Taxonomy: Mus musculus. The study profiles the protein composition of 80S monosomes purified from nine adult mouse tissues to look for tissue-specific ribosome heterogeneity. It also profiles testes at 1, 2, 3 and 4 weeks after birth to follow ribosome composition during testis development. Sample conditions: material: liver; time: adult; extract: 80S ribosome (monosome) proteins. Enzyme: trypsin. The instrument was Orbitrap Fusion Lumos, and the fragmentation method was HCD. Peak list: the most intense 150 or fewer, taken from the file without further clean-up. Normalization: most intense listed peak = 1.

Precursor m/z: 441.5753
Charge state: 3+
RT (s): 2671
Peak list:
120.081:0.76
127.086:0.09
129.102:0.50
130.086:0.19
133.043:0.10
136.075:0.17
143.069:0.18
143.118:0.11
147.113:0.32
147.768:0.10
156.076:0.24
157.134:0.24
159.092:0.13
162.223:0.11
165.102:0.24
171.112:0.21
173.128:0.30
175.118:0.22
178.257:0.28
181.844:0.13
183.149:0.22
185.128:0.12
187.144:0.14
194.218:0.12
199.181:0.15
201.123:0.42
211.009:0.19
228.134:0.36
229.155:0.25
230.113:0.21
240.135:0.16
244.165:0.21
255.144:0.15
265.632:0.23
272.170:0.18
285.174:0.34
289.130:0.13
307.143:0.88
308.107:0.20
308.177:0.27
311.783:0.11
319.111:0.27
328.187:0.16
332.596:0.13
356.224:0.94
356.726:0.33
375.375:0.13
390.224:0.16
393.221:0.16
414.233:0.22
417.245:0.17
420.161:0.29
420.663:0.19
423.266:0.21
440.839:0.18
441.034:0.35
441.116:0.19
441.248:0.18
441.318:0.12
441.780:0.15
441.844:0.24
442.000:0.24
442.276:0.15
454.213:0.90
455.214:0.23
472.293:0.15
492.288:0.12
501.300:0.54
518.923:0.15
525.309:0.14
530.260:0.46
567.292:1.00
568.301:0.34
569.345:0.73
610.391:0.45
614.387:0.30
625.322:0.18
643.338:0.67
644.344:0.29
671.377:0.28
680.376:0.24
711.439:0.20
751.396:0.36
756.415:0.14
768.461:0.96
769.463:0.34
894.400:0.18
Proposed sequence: TQKGDILLFC[Carbamidomethyl]K (prob. 99%)
Mods: carbamidomethylation on C10; Error: -1.8 ppm; Matched intensity: 33%; Cleavages seen: 7 of 10; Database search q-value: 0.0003; Protein: Phospholipid-transporting ATPase 11C (Atp11c, Q9QZW0)
Assigned peaks: 120.081 [Imm-F]; 129.102 [y(1)-H2O]; 130.086 [y(1)-NH3]; 133.043 [Imm-C(cam)]; 147.113 [y(1)]; 230.113 [b(2)]; 265.632 [b(5)²⁺]; 289.130 [y(2)-H2O]; 307.143 [y(2)]; 414.233 [int(KGDI)]; 454.213 [y(3)]; 455.214 [y(3) isotope]; 530.260 [b(5)]; 567.292 [y(4)]; 568.301 [y(4) isotope]; 625.322 [b(6)-H2O]; 643.338 [b(6)]; 644.344 [b(6) isotope]; 680.376 [y(5)]; 756.415 [b(7)]